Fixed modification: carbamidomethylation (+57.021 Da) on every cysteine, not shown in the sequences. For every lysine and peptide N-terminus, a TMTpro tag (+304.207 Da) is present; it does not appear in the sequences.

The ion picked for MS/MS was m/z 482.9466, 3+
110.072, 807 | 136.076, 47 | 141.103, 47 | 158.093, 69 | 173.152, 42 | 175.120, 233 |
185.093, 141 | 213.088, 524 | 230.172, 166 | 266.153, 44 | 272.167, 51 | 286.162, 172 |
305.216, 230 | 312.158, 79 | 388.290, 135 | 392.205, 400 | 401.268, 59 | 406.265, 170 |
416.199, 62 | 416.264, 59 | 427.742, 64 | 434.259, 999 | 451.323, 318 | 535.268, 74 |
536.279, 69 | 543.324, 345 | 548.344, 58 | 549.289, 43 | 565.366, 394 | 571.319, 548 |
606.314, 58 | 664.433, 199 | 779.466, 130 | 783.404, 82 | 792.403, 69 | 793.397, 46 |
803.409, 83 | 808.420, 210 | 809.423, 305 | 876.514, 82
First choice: EHPDVNK [99%]
Modified residues: only the fixed ones | Formula: C51[13C]14H105N13[15N]4O19 | Theoretical neutral mass: 1445.8124 Da | Matched intensity: 74% | Neutral mass: 1445.818 Da
Ion assignments:
110.072, 807 = immonium H | 136.076, 47 = unknown | 141.103, 47 = unknown | 158.093, 69 = unknown | 173.152, 42 = unknown | 175.120, 233 = unknown |
185.093, 141 = internal PD-CO | 213.088, 524 = internal PD | 230.172, 166 = unknown | 266.153, 44 = unknown | 272.167, 51 = unknown | 286.162, 172 = b2 2+ |
305.216, 230 = cleaved tag | 312.158, 79 = internal PDV | 388.290, 135 = unknown | 392.205, 400 = b4 2+ | 401.268, 59 = unknown | 406.265, 170 = a1 |
416.199, 62 = unknown | 416.264, 59 = unknown | 427.742, 64 = unknown | 434.259, 999 = b1 | 451.323, 318 = y1 | 535.268, 74 = unknown |
536.279, 69 = unknown | 543.324, 345 = a2 | 548.344, 58 = y2-NH3 | 549.289, 43 = unknown | 565.366, 394 = y2 | 571.319, 548 = b2 |
606.314, 58 = unknown | 664.433, 199 = y3 | 779.466, 130 = y4 | 783.404, 82 = b4 | 792.403, 69 = unknown | 793.397, 46 = unknown |
803.409, 83 = unknown | 808.420, 210 = unknown | 809.423, 305 = unknown | 876.514, 82 = y5

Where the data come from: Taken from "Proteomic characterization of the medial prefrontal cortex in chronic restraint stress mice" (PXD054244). The analysed material came from Mus musculus. Recorded for this sample: material: medial prefrontal cortex. Proteolysis: trypsin. Instrument of acquisition: Orbitrap Fusion Lumos.